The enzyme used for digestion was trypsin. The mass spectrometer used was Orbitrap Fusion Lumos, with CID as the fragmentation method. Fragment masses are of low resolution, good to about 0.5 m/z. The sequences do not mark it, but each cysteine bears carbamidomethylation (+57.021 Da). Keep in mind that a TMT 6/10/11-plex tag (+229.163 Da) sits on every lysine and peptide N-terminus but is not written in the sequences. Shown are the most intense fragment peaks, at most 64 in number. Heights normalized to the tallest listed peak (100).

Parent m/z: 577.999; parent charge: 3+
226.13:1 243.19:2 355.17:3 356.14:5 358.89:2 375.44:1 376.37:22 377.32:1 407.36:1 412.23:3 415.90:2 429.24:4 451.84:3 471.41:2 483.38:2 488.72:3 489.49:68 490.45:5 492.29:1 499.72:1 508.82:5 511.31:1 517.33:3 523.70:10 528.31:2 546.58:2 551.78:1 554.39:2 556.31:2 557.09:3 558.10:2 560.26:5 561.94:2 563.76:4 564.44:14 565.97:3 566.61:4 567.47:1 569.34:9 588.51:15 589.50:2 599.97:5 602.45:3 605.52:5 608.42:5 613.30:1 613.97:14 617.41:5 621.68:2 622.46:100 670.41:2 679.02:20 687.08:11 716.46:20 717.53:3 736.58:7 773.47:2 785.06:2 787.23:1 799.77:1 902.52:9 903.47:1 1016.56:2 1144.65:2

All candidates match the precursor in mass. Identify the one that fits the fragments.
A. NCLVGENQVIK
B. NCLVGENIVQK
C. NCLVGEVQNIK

Best fit: A

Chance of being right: 0.99
Peak annotations:
622.46,b_9^2
489.49,y_2
376.37,y_1
716.46,b_4 or y_4
679.02,b_10^2
588.51,y_3
902.52,b_6
490.45,y_2 isotope
617.41,b_3
451.84,b_6^2
773.47,b_5
415.90,y_5^2
1144.65,b_8
377.32,y_1 isotope
903.47,b_6 isotope